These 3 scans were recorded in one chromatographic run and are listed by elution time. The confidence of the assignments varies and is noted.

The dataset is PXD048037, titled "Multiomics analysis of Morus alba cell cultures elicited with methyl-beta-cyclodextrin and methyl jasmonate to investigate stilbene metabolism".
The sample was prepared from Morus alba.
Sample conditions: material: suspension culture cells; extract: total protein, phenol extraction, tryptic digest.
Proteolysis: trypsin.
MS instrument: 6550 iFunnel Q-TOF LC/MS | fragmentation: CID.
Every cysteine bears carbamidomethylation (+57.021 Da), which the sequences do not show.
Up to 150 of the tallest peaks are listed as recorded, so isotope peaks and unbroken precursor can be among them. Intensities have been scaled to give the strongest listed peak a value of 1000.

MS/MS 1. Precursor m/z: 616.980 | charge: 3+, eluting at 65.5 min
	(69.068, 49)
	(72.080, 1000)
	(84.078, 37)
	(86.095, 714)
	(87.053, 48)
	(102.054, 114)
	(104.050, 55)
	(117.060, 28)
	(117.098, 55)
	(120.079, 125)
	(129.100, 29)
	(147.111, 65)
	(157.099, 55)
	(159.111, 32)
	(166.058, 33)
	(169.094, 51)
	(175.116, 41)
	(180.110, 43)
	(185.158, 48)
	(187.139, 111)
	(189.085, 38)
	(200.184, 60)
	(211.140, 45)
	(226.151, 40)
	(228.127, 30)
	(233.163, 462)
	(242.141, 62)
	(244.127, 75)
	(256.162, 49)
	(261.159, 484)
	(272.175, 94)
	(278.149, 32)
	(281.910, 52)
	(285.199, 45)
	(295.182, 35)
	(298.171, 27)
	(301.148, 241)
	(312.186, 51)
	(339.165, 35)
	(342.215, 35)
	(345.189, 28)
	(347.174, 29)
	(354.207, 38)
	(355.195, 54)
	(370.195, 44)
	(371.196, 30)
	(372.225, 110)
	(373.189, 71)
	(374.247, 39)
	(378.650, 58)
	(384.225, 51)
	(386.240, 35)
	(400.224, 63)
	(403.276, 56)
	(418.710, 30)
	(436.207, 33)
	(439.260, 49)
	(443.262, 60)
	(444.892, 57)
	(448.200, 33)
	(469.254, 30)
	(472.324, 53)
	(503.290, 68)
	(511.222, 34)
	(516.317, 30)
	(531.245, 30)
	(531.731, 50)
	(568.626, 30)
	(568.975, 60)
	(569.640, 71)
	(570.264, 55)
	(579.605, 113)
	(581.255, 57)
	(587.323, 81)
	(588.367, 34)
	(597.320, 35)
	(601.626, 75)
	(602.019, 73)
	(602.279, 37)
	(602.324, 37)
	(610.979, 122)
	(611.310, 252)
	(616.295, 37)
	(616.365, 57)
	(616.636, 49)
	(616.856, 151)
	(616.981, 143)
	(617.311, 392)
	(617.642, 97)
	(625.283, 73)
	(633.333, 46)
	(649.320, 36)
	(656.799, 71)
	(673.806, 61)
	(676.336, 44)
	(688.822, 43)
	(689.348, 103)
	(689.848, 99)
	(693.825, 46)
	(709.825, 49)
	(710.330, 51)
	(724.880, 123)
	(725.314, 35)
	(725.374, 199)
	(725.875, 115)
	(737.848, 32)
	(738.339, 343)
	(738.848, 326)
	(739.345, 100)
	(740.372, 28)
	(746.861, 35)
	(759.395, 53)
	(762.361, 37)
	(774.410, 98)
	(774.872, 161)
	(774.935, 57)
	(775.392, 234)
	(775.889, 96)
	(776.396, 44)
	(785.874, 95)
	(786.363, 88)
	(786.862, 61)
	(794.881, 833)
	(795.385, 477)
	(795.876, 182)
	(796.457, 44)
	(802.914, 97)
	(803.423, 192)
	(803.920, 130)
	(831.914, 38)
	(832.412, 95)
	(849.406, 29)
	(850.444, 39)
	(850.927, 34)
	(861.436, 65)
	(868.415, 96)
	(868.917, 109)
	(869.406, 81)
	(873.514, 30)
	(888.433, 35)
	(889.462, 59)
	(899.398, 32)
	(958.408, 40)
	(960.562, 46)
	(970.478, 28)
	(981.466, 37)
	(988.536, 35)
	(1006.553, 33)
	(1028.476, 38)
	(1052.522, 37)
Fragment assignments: no assignments
Candidate peptides: no confident match

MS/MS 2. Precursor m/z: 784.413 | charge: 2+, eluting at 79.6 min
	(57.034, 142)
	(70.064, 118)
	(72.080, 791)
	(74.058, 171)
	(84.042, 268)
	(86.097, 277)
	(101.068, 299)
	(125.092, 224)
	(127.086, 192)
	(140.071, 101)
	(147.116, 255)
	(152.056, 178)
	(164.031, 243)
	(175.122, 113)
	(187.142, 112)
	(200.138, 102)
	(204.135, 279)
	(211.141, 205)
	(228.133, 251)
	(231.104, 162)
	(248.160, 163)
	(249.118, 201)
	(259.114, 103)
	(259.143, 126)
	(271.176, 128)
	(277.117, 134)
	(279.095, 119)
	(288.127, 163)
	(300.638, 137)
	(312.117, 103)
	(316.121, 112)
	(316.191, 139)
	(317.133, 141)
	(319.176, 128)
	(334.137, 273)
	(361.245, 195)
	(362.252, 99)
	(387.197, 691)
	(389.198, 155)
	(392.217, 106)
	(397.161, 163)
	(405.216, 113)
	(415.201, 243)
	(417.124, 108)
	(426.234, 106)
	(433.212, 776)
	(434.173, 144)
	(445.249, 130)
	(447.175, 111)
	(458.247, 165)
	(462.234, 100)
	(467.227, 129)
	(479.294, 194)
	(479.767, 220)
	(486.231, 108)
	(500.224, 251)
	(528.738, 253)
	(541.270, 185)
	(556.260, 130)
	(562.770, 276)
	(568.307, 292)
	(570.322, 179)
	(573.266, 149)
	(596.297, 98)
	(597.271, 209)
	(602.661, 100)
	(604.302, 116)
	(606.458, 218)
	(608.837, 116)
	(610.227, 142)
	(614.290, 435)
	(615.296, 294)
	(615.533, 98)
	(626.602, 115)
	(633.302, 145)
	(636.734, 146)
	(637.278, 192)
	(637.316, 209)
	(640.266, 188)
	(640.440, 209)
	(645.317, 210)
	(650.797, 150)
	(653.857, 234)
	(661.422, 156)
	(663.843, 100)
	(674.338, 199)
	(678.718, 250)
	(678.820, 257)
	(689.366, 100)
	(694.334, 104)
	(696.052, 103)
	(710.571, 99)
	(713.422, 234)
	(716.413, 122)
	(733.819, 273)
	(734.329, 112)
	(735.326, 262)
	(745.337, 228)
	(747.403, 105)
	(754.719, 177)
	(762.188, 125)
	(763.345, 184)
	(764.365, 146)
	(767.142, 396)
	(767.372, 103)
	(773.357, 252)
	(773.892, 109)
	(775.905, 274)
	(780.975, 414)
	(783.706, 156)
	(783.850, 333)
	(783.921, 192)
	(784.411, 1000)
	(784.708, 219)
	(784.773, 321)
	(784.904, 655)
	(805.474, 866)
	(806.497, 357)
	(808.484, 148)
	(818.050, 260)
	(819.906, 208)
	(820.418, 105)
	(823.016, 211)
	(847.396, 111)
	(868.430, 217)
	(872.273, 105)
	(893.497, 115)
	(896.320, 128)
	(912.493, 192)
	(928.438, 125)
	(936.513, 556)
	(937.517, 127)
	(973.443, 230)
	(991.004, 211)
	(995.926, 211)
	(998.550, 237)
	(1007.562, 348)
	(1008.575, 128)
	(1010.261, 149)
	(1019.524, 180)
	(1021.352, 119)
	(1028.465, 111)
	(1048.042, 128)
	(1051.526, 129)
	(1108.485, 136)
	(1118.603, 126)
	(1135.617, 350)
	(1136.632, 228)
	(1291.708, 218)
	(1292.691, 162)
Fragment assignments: 70.064: imm P | 72.080: imm V | 86.097: imm L/I | 248.160: y2 | 249.118: a2 | 277.117: b2 | 334.137: b3 | 361.245: y3 | 362.252: y3 M+1 | 415.201: b4-H2O | 433.212: b4 | 568.307: y10²⁺ | 608.837: y11-H2O²⁺ | 614.290: b6-H2O | 615.296: b6-H2O M+1 | 745.337: b7-H2O | 763.345: b7 | 775.905: parent-NH3²⁺ | 784.411: parent²⁺ | 805.474: y7 | 936.513: y8 | 937.517: y8 M+1 | 1007.562: y9 | 1118.603: y10-NH3 | 1135.617: y10 | 1291.708: y12
Candidate peptides: {"EFGVQAMPTFVLTK": "99%"}

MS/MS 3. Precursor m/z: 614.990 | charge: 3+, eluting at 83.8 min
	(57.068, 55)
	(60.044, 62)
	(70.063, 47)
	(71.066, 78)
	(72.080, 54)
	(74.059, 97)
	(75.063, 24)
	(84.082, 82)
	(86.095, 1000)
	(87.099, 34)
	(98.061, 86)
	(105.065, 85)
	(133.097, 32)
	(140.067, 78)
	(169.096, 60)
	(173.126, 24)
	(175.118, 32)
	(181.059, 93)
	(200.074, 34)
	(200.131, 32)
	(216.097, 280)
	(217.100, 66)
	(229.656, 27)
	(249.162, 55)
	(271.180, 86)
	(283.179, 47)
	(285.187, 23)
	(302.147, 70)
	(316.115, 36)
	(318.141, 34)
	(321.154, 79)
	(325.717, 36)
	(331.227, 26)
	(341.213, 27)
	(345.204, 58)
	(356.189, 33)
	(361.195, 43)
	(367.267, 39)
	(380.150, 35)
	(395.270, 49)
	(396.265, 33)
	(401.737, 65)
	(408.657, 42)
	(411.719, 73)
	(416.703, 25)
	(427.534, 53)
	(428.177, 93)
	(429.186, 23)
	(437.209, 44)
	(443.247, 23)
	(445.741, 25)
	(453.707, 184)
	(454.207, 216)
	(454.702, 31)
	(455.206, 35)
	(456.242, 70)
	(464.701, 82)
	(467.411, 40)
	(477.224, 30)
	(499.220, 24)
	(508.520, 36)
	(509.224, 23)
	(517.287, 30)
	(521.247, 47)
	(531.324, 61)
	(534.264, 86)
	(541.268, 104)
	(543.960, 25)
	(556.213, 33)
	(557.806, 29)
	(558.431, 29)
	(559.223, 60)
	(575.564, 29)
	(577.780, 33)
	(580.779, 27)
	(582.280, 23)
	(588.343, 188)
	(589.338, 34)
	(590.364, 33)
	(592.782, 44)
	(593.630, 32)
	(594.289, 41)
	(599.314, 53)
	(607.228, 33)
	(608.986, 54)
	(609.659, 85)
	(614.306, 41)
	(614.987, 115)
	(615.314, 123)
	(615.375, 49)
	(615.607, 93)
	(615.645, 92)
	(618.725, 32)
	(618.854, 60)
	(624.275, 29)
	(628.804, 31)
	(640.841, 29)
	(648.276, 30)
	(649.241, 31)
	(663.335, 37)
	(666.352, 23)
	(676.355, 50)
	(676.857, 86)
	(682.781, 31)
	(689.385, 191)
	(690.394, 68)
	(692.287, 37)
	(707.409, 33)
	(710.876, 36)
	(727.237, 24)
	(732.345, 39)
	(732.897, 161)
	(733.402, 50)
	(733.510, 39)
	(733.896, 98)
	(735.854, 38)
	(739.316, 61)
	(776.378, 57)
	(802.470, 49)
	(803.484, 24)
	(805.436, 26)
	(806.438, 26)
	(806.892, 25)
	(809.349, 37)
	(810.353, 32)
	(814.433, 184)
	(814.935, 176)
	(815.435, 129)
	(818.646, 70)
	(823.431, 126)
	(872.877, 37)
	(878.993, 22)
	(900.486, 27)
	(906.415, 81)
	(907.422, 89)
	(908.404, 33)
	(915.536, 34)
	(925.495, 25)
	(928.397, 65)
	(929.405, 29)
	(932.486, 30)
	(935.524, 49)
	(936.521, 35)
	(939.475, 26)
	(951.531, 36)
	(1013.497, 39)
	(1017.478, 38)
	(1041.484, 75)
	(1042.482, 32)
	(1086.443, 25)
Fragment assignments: 60.044: a1 | 72.080: imm V | 74.059: imm T | 86.095: imm L/I | 87.099: imm L/I M+1 | 175.118: y1 | 216.097: b2 | 217.100: b2 M+1 | 345.204: y7²⁺ | 401.737: y8²⁺ | 531.324: y5 | 588.343: y6 | 608.986: parent-H2O³⁺ | 614.987: parent³⁺ | 618.854: y12²⁺ | 676.355: y13²⁺ | 689.385: y7 | 690.394: y7 M+1 | 727.237: b6-NH3 | 732.897: y14²⁺ | 733.402: y14²⁺ M+1 | 802.470: y8 | 805.436: y15-H2O²⁺ | 814.433: y15²⁺ | 814.935: y15²⁺ M+1 | 815.435: y15²⁺ M+2 | 928.397: b8 | 929.405: b8 M+1 | 1041.484: b9 | 1042.482: b9 M+1
Candidate peptides: {"SQYLDDIAILTGGTVVR and a sodium ion in place of a proton (+21.982 Da), position not fixed by the fragments": "90%"}